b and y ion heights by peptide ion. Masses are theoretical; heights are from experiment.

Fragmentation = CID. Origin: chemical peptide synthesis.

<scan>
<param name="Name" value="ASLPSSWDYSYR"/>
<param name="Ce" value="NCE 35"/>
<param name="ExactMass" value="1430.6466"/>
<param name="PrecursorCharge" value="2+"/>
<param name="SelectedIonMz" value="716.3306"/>
<mass_to_charge>338.182 425.214 543.277 580.754 588.278 637.296 703.305 844.384 889.384 976.416 1007.447 1063.448 1160.501 1257.542</mass_to_charge>
<rel>0.010 0.020 0.020 1.000 0.040 0.240 0.040 0.020 0.050 0.030 0.020 0.030 0.200 0.010</rel>
<ion>"y(2)" "y(3)" "b(6)" "y(9)++" "y(4)" "y(10)++" "y(5)" "b(8)" "y(6)" "y(7)" "b(9)" "y(8)" "y(9)" "b(11)"</ion>
</scan>

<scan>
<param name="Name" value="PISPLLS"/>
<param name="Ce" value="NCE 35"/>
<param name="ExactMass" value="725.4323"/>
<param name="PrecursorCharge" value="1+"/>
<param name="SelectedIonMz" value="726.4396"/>
<mass_to_charge>211.144 298.176 395.229 429.271 508.313 516.303 621.397</mass_to_charge>
<rel>0.030 0.090 0.010 0.490 0.150 0.200 1.000</rel>
<ion>"b(2)" "b(3)" "b(4)" "y(4)" "b(5)" "y(5)" "b(6)"</ion>
</scan>

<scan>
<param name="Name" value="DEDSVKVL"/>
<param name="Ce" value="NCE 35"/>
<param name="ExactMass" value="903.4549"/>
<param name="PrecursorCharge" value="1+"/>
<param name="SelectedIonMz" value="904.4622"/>
<mass_to_charge>359.265 360.104 447.136 458.334 545.366 546.204 660.393 674.299 773.368 789.435</mass_to_charge>
<rel>0.080 0.040 0.040 0.010 0.030 0.180 0.040 0.090 1.000 0.090</rel>
<ion>"y(3)" "b(3)" "b(4)" "y(4)" "y(5)" "b(5)" "y(6)" "b(6)" "b(7)" "y(7)"</ion>
</scan>

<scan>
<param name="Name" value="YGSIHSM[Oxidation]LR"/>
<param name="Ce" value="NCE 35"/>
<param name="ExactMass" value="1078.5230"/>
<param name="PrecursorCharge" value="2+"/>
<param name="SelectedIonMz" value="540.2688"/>
<mass_to_charge>175.119 221.092 288.203 308.124 330.168 386.710 421.208 430.226 435.238 458.737 522.270 558.267 645.299 659.329 772.413 792.334 859.445 905.419</mass_to_charge>
<rel>0.067 0.067 0.044 0.178 0.289 0.133 0.267 0.444 0.111 0.467 0.956 0.244 0.044 1.000 0.089 0.067 0.044 0.067</rel>
<ion>"y(1)" "b(2)" "y(2)" "b(3)" "y(5)++" "y(6)++" "b(4)" "y(7)++" "y(3)" "y(8)++" "y(4)" "b(5)" "b(6)" "y(5)" "y(6)" "b(7)" "y(7)" "b(8)"</ion>
</scan>